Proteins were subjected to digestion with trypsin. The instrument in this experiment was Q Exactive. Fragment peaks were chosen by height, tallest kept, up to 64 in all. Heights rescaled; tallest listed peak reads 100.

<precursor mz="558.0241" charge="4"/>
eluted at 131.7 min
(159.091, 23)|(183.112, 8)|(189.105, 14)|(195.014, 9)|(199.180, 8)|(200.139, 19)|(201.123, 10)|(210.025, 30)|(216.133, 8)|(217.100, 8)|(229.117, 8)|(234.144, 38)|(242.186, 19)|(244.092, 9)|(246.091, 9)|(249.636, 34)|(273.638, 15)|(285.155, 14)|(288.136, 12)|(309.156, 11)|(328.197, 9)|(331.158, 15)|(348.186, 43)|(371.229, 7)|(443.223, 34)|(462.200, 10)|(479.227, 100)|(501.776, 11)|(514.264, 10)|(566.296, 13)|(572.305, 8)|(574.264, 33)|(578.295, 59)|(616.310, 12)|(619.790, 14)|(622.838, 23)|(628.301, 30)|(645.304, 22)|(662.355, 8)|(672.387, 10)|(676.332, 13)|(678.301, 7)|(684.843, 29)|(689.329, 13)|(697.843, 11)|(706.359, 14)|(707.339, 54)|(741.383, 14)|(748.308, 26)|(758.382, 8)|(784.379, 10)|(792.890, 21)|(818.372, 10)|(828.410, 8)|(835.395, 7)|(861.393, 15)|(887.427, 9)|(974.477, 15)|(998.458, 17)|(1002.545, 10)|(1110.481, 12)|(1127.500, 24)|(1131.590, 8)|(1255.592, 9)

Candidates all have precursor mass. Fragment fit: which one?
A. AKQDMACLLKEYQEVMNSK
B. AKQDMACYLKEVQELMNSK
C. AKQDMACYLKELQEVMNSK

A fits best. Matched b and y ions: 24 for A, 13 for B and 17 for C.

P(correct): 0.99
Fragment annotation: b2-NH3 = 183.112, CL-CO internal = 189.105, b2 = 200.139, EV-CO internal = 201.123, y2-H2O = 216.133, CL internal = 217.100, EV internal = 229.117, y2 = 234.144, LK internal = 242.186, QD internal = 244.092, MN internal = 246.091, ACL internal = 288.136, b3 = 328.197, y3-NH3 = 331.158, y3 = 348.186, LKE internal = 371.229, b4 = 443.223, y4-NH3 = 462.200, y4 = 479.227, b5 = 574.264, y5 = 578.295, b11++ = 616.310, y10-NH3++ = 619.790, y10++ = 628.301, b6 = 645.304, y11-NH3++ = 676.332, y11++ = 684.843, y6-H2O = 689.329, b12++ = 697.843, y6 = 707.339, y12++ = 741.383, b7 = 748.308, y13-NH3++ = 784.379, y13++ = 792.890, y7-NH3 = 818.372, y14++ = 828.410, y7 = 835.395, b8 = 861.393, b9 = 974.477, y8 = 998.458, y9-NH3 = 1110.481, y9 = 1127.500, y10 = 1255.592